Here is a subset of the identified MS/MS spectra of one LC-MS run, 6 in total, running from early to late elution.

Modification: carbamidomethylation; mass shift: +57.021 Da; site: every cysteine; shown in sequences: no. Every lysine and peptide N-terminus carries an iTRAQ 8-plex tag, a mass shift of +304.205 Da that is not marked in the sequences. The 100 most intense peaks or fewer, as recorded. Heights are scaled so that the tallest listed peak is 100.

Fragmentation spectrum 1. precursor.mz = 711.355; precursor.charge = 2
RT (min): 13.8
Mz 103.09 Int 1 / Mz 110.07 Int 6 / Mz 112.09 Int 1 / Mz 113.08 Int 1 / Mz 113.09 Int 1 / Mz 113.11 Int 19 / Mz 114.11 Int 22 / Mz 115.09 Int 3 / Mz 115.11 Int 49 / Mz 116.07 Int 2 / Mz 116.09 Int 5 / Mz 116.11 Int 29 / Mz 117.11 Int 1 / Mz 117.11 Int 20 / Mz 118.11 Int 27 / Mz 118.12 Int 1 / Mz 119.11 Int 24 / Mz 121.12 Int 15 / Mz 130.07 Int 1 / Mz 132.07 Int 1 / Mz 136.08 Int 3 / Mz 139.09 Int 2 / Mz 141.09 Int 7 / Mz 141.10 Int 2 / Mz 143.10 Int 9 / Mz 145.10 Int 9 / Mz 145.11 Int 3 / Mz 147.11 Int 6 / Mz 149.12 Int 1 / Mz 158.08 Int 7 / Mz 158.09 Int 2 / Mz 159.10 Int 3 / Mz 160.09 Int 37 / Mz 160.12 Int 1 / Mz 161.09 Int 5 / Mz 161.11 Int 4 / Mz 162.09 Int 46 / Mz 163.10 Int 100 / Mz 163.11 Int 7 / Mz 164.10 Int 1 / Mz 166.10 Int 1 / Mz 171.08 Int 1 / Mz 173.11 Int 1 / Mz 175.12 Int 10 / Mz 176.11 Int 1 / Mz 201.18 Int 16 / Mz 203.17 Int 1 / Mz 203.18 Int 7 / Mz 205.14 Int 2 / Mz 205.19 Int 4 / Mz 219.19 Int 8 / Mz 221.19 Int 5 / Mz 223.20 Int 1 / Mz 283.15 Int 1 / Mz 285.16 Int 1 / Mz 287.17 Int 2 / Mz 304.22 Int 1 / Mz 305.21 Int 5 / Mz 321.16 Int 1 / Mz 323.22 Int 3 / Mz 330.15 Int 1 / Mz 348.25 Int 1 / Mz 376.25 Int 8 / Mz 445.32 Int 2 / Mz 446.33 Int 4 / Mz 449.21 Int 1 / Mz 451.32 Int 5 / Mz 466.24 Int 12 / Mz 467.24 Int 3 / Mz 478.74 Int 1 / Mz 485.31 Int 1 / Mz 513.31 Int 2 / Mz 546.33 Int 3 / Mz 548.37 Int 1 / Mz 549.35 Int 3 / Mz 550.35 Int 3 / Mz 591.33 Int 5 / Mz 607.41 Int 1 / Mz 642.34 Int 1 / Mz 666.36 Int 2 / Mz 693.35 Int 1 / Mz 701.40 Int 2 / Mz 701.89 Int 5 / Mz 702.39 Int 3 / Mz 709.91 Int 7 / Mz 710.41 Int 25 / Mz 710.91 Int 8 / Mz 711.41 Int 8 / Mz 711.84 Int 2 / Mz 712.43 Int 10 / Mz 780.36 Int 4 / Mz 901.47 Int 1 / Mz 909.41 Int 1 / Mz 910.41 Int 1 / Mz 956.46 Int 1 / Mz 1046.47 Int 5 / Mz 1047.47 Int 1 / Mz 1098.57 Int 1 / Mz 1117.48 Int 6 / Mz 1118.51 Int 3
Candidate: AHEAQDAGYR, 90%
Precursor neutral mass: 1420.695 Da
Matched peaks:
  110.07 immonium H
  112.09 immonium R-NH3
  113.11 reporter
  114.11 reporter
  115.11 reporter
  116.11 reporter
  117.11 reporter
  117.11 reporter
  118.11 reporter
  118.12 reporter
  119.11 reporter
  121.12 reporter
  136.08 immonium Y
  158.09 y1-NH3
  175.12 y1
  321.16 y2-NH3
  348.25 a1
  376.25 b1
  449.21 y4-NH3
  466.24 y4
  467.24 y4 13C
  478.74 b6 2+
  485.31 a2
  513.31 b2
  642.34 b3
  780.36 y7
  909.41 y8
  910.41 y8 13C
  956.46 b6
  1046.47 y9
  1047.47 y9 13C

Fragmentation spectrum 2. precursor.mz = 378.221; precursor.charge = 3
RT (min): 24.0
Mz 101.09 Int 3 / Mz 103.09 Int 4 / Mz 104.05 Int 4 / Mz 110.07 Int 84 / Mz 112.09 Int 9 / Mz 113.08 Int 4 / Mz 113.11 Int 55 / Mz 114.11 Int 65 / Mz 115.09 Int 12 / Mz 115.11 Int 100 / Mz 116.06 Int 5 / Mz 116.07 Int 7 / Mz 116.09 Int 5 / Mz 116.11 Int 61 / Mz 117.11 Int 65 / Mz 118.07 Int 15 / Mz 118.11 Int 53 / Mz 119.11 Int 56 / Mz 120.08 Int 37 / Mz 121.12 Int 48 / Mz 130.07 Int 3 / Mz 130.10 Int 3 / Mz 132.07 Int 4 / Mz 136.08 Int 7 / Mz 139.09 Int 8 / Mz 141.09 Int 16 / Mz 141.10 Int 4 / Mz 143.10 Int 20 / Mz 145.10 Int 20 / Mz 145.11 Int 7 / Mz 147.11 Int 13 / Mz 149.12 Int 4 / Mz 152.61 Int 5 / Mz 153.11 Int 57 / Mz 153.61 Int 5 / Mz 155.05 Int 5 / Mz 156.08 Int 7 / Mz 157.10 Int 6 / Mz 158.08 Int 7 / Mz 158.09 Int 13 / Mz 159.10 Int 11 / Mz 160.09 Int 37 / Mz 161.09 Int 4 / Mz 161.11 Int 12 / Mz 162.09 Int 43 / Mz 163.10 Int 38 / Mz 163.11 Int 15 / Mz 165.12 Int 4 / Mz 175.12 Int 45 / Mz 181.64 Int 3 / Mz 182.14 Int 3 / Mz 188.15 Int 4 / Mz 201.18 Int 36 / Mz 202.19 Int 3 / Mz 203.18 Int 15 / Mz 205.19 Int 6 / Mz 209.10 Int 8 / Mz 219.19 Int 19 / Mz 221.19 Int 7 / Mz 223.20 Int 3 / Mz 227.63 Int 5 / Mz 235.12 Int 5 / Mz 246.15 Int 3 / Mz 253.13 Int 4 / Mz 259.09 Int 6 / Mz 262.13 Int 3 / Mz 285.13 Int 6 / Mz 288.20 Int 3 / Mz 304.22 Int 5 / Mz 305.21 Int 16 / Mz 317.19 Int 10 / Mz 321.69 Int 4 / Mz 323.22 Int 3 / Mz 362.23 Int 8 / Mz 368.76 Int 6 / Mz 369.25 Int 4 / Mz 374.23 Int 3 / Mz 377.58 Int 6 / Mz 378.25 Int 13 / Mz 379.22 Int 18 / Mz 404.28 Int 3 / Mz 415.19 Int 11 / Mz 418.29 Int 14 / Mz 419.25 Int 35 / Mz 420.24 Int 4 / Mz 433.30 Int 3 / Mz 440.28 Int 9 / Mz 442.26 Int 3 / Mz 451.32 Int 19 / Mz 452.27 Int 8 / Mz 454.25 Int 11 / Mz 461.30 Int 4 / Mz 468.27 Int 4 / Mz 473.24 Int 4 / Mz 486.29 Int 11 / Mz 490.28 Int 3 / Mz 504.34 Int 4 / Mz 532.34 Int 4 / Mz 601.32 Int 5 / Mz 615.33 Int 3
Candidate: NIFHAAR, 98%
Species: Homo sapiens; Precursor neutral mass: 1131.641 Da
Matched peaks:
  110.07 immonium H
  112.09 immonium R-NH3
  113.11 reporter
  114.11 reporter
  115.11 reporter
  116.11 reporter
  117.11 reporter
  118.11 reporter
  119.11 reporter
  121.12 reporter
  158.09 y1-NH3
  175.12 y1
  227.63 y4 2+
  246.15 y2
  317.19 y3
  419.25 b1
  454.25 y4
  504.34 a2
  532.34 b2
  601.32 y5

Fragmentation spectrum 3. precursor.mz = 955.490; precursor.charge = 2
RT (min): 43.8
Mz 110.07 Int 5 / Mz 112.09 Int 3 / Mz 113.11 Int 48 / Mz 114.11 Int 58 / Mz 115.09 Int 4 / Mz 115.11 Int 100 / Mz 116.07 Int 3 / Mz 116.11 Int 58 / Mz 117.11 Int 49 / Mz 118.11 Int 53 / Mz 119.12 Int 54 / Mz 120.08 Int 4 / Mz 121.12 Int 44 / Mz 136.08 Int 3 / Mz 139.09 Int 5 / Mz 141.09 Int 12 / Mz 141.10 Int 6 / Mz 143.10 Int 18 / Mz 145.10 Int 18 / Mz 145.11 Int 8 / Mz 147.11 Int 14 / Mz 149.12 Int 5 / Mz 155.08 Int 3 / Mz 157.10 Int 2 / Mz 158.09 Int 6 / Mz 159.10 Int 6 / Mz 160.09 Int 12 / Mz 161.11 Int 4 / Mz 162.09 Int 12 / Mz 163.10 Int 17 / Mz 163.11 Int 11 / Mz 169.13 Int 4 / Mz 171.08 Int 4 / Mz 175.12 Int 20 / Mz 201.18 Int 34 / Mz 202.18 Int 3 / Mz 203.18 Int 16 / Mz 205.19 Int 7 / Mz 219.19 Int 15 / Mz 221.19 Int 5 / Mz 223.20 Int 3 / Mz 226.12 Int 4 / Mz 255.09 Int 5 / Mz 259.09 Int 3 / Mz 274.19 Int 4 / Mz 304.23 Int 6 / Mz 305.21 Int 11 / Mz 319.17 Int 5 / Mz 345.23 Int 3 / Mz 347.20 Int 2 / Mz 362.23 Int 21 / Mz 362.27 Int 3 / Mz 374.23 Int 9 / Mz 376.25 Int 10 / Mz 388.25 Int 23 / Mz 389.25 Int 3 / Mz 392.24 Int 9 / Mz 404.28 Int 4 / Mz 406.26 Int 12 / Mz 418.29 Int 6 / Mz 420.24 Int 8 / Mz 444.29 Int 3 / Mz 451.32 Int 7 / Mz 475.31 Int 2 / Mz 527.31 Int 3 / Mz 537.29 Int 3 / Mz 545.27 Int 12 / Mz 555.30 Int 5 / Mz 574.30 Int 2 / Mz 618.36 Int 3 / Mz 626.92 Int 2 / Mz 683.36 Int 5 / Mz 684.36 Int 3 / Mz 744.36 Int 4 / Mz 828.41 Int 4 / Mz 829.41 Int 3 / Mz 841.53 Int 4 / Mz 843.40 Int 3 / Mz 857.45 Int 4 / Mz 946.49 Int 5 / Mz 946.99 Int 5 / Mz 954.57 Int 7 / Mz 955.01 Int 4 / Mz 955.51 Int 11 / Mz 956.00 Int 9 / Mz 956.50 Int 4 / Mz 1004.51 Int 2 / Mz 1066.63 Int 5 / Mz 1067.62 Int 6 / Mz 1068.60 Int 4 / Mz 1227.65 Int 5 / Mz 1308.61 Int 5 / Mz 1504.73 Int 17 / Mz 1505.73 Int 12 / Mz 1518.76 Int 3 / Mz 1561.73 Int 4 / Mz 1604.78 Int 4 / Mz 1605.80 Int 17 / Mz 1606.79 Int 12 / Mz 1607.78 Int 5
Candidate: TPVGSCFLAQPESGR, 99%
Species: Homo sapiens; Precursor neutral mass: 1908.965 Da
Matched peaks:
  112.09 immonium R-NH3
  113.11 reporter
  114.11 reporter
  115.11 reporter
  116.11 reporter
  117.11 reporter
  118.11 reporter
  119.12 reporter
  121.12 reporter
  158.09 y1-NH3
  175.12 y1
  319.17 y3
  406.26 b1
  475.31 a2
  545.27 y5
  744.36 y7
  857.45 y8
  946.49 precursor-H2O 2+
  946.99 precursor-H2O 2+ 13C
  1004.51 y9
  1308.61 y12
  1504.73 y14
  1505.73 y14 13C

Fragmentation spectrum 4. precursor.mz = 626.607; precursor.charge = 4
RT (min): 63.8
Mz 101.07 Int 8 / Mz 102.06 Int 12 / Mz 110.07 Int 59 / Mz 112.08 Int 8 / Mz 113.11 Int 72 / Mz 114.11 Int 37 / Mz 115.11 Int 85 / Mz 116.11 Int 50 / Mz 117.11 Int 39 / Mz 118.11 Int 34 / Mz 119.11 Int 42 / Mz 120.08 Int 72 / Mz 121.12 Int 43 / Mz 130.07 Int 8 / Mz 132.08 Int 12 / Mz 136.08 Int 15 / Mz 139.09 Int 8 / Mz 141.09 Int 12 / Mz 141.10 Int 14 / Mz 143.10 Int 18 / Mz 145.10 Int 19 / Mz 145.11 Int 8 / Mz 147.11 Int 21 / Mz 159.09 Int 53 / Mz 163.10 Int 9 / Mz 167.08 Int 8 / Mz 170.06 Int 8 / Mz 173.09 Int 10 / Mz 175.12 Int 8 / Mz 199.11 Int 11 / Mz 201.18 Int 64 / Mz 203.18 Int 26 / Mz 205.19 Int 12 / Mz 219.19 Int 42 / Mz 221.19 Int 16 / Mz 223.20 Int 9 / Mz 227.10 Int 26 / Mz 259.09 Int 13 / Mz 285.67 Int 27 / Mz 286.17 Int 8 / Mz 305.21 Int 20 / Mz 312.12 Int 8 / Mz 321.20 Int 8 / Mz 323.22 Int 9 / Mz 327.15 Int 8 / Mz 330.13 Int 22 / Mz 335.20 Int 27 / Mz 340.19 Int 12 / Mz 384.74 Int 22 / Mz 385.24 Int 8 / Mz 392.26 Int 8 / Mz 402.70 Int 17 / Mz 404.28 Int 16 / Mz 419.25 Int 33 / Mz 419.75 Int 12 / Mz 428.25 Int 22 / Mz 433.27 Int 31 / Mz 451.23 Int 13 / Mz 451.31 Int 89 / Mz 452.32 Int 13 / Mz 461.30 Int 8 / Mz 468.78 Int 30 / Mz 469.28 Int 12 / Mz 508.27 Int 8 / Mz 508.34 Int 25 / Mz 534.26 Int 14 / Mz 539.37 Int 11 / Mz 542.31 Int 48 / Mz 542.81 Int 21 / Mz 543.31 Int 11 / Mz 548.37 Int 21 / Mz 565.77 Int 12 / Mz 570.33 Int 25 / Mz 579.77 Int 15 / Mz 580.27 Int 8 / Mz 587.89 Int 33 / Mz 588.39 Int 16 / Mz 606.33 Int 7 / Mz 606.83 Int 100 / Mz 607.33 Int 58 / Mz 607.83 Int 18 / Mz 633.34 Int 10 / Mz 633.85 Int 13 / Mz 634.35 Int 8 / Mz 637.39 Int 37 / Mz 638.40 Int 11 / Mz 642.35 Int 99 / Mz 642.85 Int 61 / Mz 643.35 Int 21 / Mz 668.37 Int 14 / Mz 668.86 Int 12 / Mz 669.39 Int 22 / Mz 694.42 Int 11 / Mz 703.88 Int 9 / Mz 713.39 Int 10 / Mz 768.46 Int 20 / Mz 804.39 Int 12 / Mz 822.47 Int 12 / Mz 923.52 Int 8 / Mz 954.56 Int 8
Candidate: QHVVSVEEALLATGQWK, 99%
Species: Homo sapiens; Precursor neutral mass: 2502.399 Da
Matched peaks:
  101.07 immonium Q
  102.06 immonium E
  110.07 immonium H
  113.11 reporter
  114.11 reporter
  115.11 reporter
  116.11 reporter
  117.11 reporter
  118.11 reporter
  119.11 reporter
  121.12 reporter
  159.09 immonium W
  173.09 int AT
  259.09 int EE
  285.67 b2 2+
  286.17 b2 2+ 13C
  305.21 tag ion
  312.12 int EEA-H2O
  330.13 int EEA
  335.20 b3 2+
  384.74 b4 2+
  385.24 b4 2+ 13C
  419.25 b5-H2O 2+
  419.75 b5-H2O 2+ 13C
  428.25 b5 2+
  433.27 b1
  451.31 y1
  468.78 b6-H2O 2+
  469.28 b6-H2O 2+ 13C
  542.31 b7 2+
  542.81 b7 2+ 13C
  543.31 b7 2+ 13C2
  570.33 b2
  606.83 b8 2+
  607.33 b8 2+ 13C
  607.83 b8 2+ 13C2
  633.34 b9-H2O 2+
  633.85 b9-H2O 2+ 13C
  634.35 b9-H2O 2+ 13C2
  637.39 y2
  638.40 y2 13C
  642.35 b9 2+
  642.85 b9 2+ 13C
  643.35 b9 2+ 13C2
  669.39 b3
  768.46 b4
  822.47 y4
  923.52 y5
  954.56 b6

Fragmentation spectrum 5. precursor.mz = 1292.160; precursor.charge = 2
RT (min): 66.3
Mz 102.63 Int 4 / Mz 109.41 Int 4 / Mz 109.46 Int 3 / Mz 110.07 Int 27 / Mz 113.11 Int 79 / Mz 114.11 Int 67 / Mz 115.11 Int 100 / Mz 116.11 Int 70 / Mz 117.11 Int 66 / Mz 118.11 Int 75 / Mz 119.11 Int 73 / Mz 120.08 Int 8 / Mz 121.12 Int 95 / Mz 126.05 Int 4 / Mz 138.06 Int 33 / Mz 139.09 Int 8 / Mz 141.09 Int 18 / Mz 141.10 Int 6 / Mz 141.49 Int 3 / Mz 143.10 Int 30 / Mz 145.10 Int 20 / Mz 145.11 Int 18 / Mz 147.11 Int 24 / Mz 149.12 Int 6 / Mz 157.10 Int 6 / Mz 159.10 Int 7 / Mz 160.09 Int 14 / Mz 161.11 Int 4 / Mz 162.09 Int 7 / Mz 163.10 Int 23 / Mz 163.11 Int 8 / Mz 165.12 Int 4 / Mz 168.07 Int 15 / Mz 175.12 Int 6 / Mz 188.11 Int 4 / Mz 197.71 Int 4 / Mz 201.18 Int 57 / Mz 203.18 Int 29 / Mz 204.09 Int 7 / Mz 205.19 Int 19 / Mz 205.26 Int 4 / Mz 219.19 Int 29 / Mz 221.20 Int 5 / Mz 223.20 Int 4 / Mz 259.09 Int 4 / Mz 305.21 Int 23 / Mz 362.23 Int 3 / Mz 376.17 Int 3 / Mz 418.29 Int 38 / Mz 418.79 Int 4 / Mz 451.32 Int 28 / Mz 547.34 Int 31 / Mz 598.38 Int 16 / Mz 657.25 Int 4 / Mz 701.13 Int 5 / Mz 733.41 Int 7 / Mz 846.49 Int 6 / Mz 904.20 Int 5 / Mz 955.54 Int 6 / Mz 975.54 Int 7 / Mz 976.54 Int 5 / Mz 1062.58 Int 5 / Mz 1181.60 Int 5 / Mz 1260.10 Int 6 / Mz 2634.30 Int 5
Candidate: IEWLESHQDADIEDFK, 99%
Species: Homo sapiens; Precursor neutral mass: 2582.305 Da
Matched peaks:
  110.07 immonium H
  113.11 reporter
  114.11 reporter
  115.11 reporter
  116.11 reporter
  117.11 reporter
  118.11 reporter
  119.11 reporter
  121.12 reporter
  418.29 b1
  451.32 y1
  547.34 b2
  598.38 y2
  733.41 b3
  846.49 b4
  955.54 y5
  975.54 b5
  976.54 b5 13C
  1062.58 b6
  1181.60 b7-H2O

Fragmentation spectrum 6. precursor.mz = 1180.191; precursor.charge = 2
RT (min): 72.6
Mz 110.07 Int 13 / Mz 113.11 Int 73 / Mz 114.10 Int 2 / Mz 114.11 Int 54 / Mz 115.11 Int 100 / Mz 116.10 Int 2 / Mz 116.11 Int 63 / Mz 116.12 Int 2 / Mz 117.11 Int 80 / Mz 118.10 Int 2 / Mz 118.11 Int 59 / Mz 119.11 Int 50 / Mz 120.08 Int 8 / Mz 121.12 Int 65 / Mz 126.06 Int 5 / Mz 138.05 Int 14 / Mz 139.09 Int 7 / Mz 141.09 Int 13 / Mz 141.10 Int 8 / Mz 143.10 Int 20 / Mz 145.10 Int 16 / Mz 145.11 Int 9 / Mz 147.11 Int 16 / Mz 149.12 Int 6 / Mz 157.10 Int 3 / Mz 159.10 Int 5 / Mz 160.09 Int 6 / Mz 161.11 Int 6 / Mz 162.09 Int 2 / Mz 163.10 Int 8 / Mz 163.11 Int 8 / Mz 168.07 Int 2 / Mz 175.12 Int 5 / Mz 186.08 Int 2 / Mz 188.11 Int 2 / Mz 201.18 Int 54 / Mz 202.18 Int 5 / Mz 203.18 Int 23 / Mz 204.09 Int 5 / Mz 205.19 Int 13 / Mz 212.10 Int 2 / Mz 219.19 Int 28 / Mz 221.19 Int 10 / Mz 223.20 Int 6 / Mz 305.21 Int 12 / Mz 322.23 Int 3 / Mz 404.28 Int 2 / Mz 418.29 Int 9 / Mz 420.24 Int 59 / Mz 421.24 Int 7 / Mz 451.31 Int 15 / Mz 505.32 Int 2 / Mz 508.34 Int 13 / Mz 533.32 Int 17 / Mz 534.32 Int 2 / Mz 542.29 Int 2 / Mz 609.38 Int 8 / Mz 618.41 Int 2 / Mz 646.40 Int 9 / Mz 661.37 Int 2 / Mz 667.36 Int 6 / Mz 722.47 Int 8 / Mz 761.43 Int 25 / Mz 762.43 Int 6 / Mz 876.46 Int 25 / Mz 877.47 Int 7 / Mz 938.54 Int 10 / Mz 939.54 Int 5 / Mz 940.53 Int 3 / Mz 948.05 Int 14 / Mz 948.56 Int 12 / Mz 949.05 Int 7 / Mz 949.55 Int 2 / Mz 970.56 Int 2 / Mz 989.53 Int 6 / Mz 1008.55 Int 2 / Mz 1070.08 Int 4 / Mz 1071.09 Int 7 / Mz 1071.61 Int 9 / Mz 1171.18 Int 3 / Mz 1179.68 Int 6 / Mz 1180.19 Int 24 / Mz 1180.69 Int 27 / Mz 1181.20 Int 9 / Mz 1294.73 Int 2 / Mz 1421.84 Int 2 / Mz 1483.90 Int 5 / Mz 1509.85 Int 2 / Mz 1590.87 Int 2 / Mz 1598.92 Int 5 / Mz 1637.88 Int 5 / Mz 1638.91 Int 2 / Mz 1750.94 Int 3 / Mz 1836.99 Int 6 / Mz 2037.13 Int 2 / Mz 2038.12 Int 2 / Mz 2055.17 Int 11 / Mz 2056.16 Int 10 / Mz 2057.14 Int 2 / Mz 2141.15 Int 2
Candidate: DLLDDLKSELTGK, 99%
Species: Homo sapiens; Precursor neutral mass: 2358.367 Da
Matched peaks:
  113.11 reporter
  114.10 reporter
  114.11 reporter
  115.11 reporter
  116.10 reporter
  116.11 reporter
  116.12 reporter
  117.11 reporter
  118.10 reporter
  118.11 reporter
  119.11 reporter
  121.12 reporter
  305.21 tag ion
  420.24 b1
  421.24 b1 13C
  451.31 y1
  505.32 a2
  508.34 y2
  533.32 b2
  534.32 b2 13C
  609.38 y3
  618.41 a3
  646.40 b3
  722.47 y4
  761.43 b4
  762.43 b4 13C
  876.46 b5
  877.47 b5 13C
  938.54 y6
  939.54 y6 13C
  940.53 y6 13C2
  989.53 b6
  1171.18 precursor-H2O 2+
  1180.19 precursor 2+
  1180.69 precursor 2+ 13C
  1181.20 precursor 2+ 13C2
  1421.84 b7

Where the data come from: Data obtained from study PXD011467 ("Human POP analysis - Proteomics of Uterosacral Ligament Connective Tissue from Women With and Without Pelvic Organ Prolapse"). The material is from Homo sapiens. Conditions of this sample: material: uterosacral ligament connective tissue. Proteolysis: trypsin. Instrument of acquisition: Q Exactive.